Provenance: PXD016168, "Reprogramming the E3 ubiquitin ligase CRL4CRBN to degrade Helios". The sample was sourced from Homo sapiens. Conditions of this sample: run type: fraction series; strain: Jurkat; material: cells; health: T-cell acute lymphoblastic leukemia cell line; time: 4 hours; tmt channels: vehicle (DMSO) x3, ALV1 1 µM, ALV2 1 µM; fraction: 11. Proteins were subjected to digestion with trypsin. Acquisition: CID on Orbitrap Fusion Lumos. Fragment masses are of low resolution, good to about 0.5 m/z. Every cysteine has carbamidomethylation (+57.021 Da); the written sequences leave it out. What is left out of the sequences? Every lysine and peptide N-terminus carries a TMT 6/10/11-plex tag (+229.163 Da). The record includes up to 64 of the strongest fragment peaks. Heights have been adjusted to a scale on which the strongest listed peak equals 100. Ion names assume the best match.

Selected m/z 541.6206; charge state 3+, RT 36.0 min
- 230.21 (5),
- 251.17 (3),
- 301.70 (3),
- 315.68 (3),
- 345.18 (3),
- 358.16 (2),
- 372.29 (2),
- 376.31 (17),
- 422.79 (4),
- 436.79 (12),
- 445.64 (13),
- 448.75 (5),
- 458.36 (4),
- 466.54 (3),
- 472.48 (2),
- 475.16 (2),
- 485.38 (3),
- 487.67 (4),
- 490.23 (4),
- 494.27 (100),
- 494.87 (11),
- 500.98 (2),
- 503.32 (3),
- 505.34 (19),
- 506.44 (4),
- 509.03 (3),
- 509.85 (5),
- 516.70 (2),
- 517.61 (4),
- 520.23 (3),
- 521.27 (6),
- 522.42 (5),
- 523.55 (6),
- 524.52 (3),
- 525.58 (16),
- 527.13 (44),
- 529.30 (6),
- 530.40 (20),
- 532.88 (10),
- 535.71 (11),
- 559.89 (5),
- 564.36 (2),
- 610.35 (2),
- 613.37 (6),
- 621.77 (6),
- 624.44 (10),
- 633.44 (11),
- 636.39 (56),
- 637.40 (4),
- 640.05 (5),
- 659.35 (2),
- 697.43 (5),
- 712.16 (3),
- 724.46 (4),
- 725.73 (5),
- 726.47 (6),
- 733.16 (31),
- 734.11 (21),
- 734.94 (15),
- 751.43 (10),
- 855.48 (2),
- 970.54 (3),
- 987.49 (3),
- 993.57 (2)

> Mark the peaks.
494.27: b6++
636.39: y3
505.34: y2
376.31: y1
436.79: b5++
535.71: prec-H2O+++
751.43: y4
624.44: b8++
613.37: b3-NH3
559.89: b7++
640.05: y8++
637.40: y3 isotope
506.44: y2 isotope
345.18: b1
987.49: b6
372.29: b4++
993.57: y6

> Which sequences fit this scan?
DRELEDMEK
Estimated confidence: 0.99
Also possible: n/a

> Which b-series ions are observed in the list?
b1, b4, b5, b6, b7 and b8.